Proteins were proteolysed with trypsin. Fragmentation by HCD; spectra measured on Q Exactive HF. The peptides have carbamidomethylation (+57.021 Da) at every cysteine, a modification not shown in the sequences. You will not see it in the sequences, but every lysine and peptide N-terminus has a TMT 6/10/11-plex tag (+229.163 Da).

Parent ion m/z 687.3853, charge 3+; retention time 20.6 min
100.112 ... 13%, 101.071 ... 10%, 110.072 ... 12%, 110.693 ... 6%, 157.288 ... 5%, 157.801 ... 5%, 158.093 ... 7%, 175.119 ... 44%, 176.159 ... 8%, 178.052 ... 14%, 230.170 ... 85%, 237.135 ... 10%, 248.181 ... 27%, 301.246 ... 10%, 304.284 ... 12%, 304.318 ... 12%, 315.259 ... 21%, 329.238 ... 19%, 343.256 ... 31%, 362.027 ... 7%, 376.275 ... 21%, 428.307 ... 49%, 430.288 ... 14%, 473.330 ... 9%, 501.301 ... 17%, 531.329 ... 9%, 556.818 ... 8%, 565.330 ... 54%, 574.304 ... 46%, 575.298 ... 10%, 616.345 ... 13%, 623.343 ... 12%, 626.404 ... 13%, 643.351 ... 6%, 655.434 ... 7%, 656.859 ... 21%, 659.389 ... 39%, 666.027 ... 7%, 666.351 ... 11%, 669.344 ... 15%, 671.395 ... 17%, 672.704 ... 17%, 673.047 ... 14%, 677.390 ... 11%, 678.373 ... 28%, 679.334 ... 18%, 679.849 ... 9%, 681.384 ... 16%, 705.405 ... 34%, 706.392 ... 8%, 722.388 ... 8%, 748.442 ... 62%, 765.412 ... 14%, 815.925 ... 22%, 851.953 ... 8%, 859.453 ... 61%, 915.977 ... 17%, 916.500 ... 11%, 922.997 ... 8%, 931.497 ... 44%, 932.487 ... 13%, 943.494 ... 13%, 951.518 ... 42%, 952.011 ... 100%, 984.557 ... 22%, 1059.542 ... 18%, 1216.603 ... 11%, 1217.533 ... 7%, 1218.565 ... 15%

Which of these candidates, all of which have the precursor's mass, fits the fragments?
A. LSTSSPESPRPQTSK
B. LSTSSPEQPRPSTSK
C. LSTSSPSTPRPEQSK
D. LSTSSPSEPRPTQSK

Option: B; peptide: LSTSSPEQPRPSTSK.

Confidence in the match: confident
Fragment assignments: 101.071 is imm Q; 230.170 is tag ion; 315.259 is a1; 343.256 is b1; 376.275 is y1; 430.288 is b2; 501.301 is y7++; 531.329 is b3; 556.818 is y8-NH3++; 565.330 is y8++; 656.859 is b10++; 678.373 is y10++; 681.384 is parent-H2O+++; 705.405 is b5; 748.442 is y5; 765.412 is y12++; 815.925 is y13++; 859.453 is y14++; 931.497 is b7; 984.557 is y7-NH3; 1059.542 is b8